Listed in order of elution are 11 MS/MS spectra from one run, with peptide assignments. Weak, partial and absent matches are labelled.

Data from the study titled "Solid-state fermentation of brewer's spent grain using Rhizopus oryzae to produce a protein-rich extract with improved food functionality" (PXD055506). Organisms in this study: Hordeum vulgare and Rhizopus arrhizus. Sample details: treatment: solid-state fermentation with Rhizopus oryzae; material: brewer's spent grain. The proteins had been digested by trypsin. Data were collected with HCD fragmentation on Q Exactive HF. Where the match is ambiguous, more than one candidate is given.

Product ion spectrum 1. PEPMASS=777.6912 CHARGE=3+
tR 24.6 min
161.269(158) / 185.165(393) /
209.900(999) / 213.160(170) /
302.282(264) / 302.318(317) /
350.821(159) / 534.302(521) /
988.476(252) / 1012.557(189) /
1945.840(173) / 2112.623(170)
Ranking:
* VLEM(ox)GEELSSDHPGANDPVYR 60%
Peak annotations: 185.165 = a(2), 213.160 = b(2), 534.302 = y(4), 988.476 = y(9)

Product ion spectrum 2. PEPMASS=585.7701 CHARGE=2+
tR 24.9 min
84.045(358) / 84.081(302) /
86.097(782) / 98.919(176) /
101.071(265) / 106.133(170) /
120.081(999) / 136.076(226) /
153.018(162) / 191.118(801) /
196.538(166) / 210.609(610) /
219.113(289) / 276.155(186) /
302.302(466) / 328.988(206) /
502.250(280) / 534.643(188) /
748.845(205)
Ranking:
* AFESFSPEEK 60%
Peak annotations: 84.045 = imm(E-H2O), 84.081 = imm(K-NH3), 120.081 = imm(F), 191.118 = a(2), 219.113 = b(2), 276.155 = y(2), 502.250 = y(4)

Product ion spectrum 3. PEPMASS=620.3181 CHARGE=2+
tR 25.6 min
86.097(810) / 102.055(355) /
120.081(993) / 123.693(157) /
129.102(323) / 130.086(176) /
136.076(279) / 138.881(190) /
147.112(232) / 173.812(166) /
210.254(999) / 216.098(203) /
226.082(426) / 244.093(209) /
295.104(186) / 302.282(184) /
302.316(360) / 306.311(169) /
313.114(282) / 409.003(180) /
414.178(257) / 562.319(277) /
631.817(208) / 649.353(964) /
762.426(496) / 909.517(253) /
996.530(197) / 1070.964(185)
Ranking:
* ENSFLSAGTSVK 95%
Modified residues: none
Chemical formula: C53H86N14O20
Backbone bonds with an ion: 6 of 11
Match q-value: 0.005
Peak annotations: 86.097 = imm(L/I), 102.055 = a(1), 120.081 = imm(F), 129.102 = y(1)-H2O, 130.086 = y(1)-NH3, 147.112 = y(1), 216.098 = a(2), 226.082 = b(2)-H2O, 244.093 = b(2), 313.114 = b(3)-H2O, 562.319 = y(6), 649.353 = y(7), 762.426 = y(8), 909.517 = y(9), 996.530 = y(10)

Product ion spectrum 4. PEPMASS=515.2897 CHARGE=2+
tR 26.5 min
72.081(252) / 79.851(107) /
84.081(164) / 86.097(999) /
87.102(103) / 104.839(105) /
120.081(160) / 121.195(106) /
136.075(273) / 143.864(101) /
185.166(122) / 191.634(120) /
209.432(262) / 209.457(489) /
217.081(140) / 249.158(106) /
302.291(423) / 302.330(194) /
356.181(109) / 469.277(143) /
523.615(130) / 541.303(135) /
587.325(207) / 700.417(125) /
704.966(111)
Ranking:
* TDLINNIAR 70%
Peak annotations: 86.097 = imm(L/I), 87.102 = imm(L/I) isotope, 217.081 = b(2), 587.325 = y(5), 700.417 = y(6)

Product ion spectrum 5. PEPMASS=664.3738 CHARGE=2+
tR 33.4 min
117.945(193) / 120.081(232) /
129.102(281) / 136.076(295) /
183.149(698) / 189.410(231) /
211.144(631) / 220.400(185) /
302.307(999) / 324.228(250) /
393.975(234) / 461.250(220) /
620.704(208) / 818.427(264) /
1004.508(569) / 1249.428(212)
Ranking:
* LPIWNTQNTIK 85%
Modified residues: none
Chemical formula: C61H98N16O17
Backbone bonds with an ion: 3 of 10
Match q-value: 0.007
Peak annotations: 129.102 = y(1)-H2O, 183.149 = a(2), 211.144 = b(2), 324.228 = b(3), 818.427 = y(7), 1004.508 = y(8)

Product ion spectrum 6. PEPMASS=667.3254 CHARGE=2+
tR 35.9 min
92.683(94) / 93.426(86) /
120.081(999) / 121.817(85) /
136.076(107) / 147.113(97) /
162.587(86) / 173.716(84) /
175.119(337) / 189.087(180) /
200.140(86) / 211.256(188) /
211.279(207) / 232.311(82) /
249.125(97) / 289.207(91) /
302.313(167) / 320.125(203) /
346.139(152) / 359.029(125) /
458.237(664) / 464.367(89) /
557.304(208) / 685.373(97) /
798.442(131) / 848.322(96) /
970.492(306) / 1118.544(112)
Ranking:
* DTFGDLQVPADR 95%
Modified residues: none
Chemical formula: C57H88N16O21
Backbone bonds with an ion: 6 of 11
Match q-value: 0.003
Peak annotations: 120.081 = imm(F), 175.119 = y(1), 189.087 = a(2), 249.125 = internal TF, 320.125 = internal FGD, 346.139 = b(3)-H2O, 458.237 = y(4), 557.304 = y(5), 685.373 = y(6), 798.442 = y(7), 970.492 = y(9)

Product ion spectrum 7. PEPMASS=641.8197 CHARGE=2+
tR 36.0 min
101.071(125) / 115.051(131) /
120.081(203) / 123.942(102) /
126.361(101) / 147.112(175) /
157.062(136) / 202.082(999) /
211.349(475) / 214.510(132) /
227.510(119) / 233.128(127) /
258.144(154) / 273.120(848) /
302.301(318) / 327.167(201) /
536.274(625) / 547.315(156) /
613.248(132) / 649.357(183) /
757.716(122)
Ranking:
* SNAVFDLPYEK 90%
Modified residues: none
Chemical formula: C59H87N13O19
Backbone bonds with an ion: 5 of 10
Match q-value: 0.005
Peak annotations: 120.081 = imm(F), 147.112 = y(1), 202.082 = b(2), 258.144 = y(2)-H2O, 273.120 = b(3), 536.274 = y(4), 649.357 = y(5)

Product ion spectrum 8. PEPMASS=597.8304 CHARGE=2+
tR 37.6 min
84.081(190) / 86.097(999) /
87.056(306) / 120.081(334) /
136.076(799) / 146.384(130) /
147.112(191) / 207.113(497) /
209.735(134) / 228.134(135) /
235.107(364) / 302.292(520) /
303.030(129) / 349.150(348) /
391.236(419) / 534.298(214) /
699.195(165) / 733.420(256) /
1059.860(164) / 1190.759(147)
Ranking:
* AYNIIAASPFK 80%
Peak annotations: 84.081 = imm(K-NH3), 86.097 = imm(L/I), 87.056 = imm(N), 120.081 = imm(F), 136.076 = imm(Y), 147.112 = y(1), 207.113 = a(2), 228.134 = internal NI, 235.107 = b(2), 349.150 = b(3), 391.236 = y(3), 733.420 = y(7)

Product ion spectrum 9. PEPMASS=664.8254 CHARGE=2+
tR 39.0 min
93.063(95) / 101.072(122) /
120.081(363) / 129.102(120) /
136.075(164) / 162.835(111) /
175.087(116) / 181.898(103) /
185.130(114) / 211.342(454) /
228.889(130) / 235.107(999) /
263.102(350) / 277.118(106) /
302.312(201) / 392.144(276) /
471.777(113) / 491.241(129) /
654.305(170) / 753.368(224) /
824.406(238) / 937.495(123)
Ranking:
* DFELAVYDTQK 95%
Modified residues: none
Chemical formula: C60H89N13O21
Backbone bonds with an ion: 6 of 10
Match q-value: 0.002
Peak annotations: 101.072 = imm(Q), 120.081 = imm(F), 129.102 = y(1)-H2O, 136.075 = imm(Y), 235.107 = a(2), 263.102 = b(2), 277.118 = internal FE, 392.144 = b(3), 491.241 = y(4), 654.305 = y(5), 753.368 = y(6), 824.406 = y(7), 937.495 = y(8)

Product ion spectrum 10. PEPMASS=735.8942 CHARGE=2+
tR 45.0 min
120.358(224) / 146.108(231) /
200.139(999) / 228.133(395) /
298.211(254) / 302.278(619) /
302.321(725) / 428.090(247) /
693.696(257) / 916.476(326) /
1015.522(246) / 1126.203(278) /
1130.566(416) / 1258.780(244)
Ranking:
* NLIDVDLLSPSER 90%
Modified residues: none
Chemical formula: C63H107N17O23
Backbone bonds with an ion: 4 of 12
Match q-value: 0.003
Peak annotations: 200.139 = a(2), 228.133 = b(2), 916.476 = y(8), 1015.522 = y(9), 1130.566 = y(10)

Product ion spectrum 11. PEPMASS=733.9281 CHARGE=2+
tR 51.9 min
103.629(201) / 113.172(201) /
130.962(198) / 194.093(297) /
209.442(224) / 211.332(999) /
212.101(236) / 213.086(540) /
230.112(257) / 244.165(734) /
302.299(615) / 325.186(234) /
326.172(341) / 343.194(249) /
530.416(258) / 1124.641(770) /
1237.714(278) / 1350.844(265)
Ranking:
* QTLPDIVTILEPK 85%
Modified residues: none
Chemical formula: C67H115N15O21
Backbone bonds with an ion: 3 of 12
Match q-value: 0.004
Peak annotations: 212.101 = b(2)-H2O, 213.086 = b(2)-NH3, 230.112 = b(2), 244.165 = y(2), 325.186 = b(3)-H2O, 326.172 = b(3)-NH3, 343.194 = b(3), 1124.641 = y(10)